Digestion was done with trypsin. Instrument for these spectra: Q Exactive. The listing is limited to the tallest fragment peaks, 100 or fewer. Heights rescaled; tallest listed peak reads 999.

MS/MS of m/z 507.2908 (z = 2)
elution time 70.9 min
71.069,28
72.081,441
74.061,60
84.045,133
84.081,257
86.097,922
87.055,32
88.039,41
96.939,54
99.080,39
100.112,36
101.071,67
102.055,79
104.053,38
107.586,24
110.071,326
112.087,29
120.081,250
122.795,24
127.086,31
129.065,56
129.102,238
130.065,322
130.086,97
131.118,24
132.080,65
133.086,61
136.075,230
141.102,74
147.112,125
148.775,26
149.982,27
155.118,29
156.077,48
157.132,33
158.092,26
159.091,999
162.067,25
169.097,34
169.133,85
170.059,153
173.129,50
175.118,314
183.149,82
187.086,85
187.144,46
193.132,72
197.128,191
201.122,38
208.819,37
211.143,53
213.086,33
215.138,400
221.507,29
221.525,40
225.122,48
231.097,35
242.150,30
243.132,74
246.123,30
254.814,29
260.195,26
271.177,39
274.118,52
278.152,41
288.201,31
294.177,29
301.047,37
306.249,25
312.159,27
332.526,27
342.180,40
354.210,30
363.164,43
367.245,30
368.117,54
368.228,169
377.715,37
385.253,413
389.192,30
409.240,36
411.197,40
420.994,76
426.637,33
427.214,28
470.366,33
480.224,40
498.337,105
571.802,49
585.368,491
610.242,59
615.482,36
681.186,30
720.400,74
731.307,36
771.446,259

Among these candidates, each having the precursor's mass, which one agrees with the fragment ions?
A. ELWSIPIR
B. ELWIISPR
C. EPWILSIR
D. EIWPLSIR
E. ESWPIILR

The peptide is ELWSIPIR (A).

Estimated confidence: 0.99
Matched peaks: 84.05 -> immonium E-H2O, 86.10 -> immonium L/I, 102.06 -> a_1, 112.09 -> immonium R-NH3, 158.09 -> y_1-NH3, 159.09 -> immonium W, 173.13 -> int(SI-CO), 175.12 -> y_1, 183.15 -> int(IP-CO), 201.12 -> int(SI), 211.14 -> int(IP), 215.14 -> a_2, 225.12 -> b_2-H2O, 243.13 -> b_2, 246.12 -> int(WS-CO), 271.18 -> y_2-NH3, 274.12 -> int(WS), 288.20 -> y_2, 367.25 -> y_3-H2O, 368.23 -> y_3-NH3, 377.72 -> y_6-NH3^2, 385.25 -> y_3, 411.20 -> b_3-H2O, 498.34 -> y_4, 585.37 -> y_5, 771.45 -> y_6